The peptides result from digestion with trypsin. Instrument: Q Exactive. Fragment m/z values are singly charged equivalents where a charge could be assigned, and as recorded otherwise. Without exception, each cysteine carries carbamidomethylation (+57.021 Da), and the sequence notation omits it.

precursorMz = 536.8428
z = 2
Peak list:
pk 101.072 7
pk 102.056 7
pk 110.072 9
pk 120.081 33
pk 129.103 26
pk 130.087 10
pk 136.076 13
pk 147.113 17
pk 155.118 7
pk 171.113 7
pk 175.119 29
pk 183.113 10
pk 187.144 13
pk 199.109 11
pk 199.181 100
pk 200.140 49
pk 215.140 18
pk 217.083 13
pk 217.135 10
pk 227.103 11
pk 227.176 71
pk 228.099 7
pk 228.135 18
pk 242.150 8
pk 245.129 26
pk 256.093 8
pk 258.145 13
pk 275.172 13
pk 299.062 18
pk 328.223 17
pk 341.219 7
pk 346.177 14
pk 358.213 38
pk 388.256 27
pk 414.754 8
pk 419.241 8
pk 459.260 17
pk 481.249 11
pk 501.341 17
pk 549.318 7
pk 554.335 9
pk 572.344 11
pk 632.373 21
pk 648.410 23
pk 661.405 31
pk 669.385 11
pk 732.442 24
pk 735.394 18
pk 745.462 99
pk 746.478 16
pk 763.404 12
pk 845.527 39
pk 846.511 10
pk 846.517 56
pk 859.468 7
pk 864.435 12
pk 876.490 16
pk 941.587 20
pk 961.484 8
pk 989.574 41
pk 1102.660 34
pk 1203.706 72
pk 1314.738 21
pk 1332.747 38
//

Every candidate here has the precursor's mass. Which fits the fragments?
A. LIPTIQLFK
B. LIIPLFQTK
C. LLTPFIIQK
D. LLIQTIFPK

Answer: C, LLTPFIIQK. Ion matches (b and y): 4 for A, 3 for B, 10 for C and 3 for D.

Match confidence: very high, 99%
Interpreted peaks:
imm. Q: 101.072
imm. F: 120.081
y1-H2O: 129.103
y1-NH3: 130.087
y1: 147.113
a2: 199.181
b2: 227.176
y2-NH3: 258.145
y2: 275.172
b3: 328.223
int(TPF): 346.177
int(PFI): 358.213
y3: 388.256
y7-H2O²⁺: 414.754
int(LTPF): 459.260
y4: 501.341
b5-H2O: 554.335
b5: 572.344
y5: 648.410
y6: 745.462
y7: 846.511
y8-H2O: 941.587